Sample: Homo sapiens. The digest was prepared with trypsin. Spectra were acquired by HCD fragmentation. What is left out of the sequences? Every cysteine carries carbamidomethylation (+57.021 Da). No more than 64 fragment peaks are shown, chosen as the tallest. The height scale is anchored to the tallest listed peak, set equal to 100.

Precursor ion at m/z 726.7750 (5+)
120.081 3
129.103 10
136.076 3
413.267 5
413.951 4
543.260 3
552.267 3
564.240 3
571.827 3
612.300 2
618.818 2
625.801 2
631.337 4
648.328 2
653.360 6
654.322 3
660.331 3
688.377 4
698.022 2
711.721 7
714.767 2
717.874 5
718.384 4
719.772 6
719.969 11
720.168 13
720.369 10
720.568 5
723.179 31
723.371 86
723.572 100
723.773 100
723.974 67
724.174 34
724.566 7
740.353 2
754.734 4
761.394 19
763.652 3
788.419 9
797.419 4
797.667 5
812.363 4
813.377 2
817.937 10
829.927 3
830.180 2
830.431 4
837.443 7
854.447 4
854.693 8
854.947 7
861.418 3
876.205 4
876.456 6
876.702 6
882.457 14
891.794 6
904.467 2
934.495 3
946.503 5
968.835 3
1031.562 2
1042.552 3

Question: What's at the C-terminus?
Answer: Arginine (R).

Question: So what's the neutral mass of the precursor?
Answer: The calculation (m/z − 1.00728) × 5 returns 3628.839 Da.

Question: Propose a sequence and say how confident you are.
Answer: QSVEHFTKYFTEAGLKELSEYVRNQQTIGAR [very strong]

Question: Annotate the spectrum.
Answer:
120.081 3 imm(F)
129.103 10 n/a
136.076 3 imm(Y)
413.267 5 n/a
413.951 4 n/a
543.260 3 n/a
552.267 3 b9-NH3²⁺
564.240 3 b5-NH3
571.827 3 y10²⁺
612.300 2 n/a
618.818 2 n/a
625.801 2 b10-NH3²⁺
631.337 4 y16³⁺
648.328 2 n/a
653.360 6 y11²⁺
654.322 3 n/a
660.331 3 n/a
688.377 4 n/a
698.022 2 n/a
711.721 7 y19³⁺
714.767 2 n/a
717.874 5 y12²⁺
718.384 4 n/a
719.772 6 n/a
719.969 11 n/a
720.168 13 n/a
720.369 10 n/a
720.568 5 n/a
723.179 31 prec-H2O⁵⁺
723.371 86 prec-NH3⁵⁺
723.572 100 prec-NH3⁵⁺+i
723.773 100 prec-NH3⁵⁺+2i
723.974 67 prec-NH3⁵⁺+3i
724.174 34 n/a
724.566 7 n/a
740.353 2 b12-H2O²⁺
754.734 4 y20³⁺
761.394 19 y13²⁺
763.652 3 n/a
788.419 9 y21³⁺
797.419 4 n/a
797.667 5 n/a
812.363 4 b7-NH3
813.377 2 b14²⁺
817.937 10 y14²⁺
829.927 3 n/a
830.180 2 n/a
830.431 4 n/a
837.443 7 y22³⁺
854.447 4 n/a
854.693 8 n/a
854.947 7 n/a
861.418 3 b15-NH3²⁺
876.205 4 n/a
876.456 6 n/a
876.702 6 n/a
882.457 14 y15²⁺
891.794 6 y23³⁺
904.467 2 n/a
934.495 3 y24³⁺
946.503 5 y16²⁺
968.835 3 n/a
1031.562 2 y18²⁺
1042.552 3 n/a

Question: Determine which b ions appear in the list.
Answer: b14.

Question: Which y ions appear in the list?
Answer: y10, y11, y12, y13, y14, y15, y16, y18, y19, y20, y21, y22, y23 and y24.

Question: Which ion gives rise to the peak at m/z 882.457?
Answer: The peak at m/z 882.457 comes from y15²⁺, that is, the last 15 residues (ELSEYVRNQQTIGAR), charge 2+.